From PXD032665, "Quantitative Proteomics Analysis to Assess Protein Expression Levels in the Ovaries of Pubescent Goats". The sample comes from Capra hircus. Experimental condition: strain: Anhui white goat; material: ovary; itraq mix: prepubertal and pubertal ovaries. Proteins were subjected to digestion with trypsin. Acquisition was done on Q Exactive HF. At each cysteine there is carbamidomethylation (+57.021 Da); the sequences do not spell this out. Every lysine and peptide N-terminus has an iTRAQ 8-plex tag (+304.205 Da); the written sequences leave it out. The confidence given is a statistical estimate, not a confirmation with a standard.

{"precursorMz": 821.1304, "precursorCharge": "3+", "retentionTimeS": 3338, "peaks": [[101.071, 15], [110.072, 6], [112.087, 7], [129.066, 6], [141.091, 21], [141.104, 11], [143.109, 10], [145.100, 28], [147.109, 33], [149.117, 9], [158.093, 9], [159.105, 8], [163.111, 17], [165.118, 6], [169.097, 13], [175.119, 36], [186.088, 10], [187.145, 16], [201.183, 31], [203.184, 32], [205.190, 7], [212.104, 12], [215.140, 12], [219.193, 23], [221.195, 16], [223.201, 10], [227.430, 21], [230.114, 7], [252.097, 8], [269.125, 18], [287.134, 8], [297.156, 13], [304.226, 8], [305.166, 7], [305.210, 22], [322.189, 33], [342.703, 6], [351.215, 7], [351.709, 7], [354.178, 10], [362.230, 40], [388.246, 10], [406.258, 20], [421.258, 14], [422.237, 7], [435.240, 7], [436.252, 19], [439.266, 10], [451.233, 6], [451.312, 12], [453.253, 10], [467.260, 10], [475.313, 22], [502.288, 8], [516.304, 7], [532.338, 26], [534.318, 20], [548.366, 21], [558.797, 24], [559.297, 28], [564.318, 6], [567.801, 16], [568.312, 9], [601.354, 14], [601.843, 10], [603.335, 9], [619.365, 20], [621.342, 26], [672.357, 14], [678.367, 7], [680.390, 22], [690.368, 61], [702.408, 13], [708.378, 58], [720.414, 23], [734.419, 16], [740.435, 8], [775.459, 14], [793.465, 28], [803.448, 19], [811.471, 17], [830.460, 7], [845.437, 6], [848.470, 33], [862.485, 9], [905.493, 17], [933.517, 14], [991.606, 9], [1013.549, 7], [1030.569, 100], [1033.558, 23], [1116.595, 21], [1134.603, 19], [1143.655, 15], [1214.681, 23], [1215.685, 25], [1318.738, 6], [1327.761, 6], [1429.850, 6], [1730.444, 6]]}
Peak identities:
* 1030.57 = y9
* 362.23 = b1
* 175.12 = y1
* 322.19 = y2
* 848.47 = b6
* 532.34 = b3
* 1215.69 = y11 iso1
* 1033.56 = b8
* 720.41 = b5
* 1214.68 = y11
* 475.31 = b2
* 305.21 = intact tag
* 1116.60 = b9-18
* 619.37 = b4
* 1134.60 = b9
* 269.13 = TQG-18 internal
* 905.49 = b7
* 734.42 = y6
* 101.07 = imm(Q)
* 1143.66 = y10
* 601.35 = b4-18
* 933.52 = y8
* 702.41 = b5-18
* 297.16 = PAQ internal
* 354.18 = PAQG internal
* 467.26 = y8(2+)
* 158.09 = y1-17
* 862.49 = y7
* 287.13 = TQG internal
* 305.17 = y2-17
* 1013.55 = y9-17
* 112.09 = imm(R-17)
* 830.46 = b6-18
* 564.32 = y4
* 1318.74 = b11
* 1327.76 = y12
* 845.44 = y7-17
* 451.23 = y3
Shortlist:
- GLGSTQGQTIALPAQGLIEFR [99%]
Calculated monoisotopic mass: 2460.3643 Da
Error: +2.0 ppm
Matched intensity: 42%
Cleavages seen: 19 of 20
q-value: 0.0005
Order taken from the database: G16-L17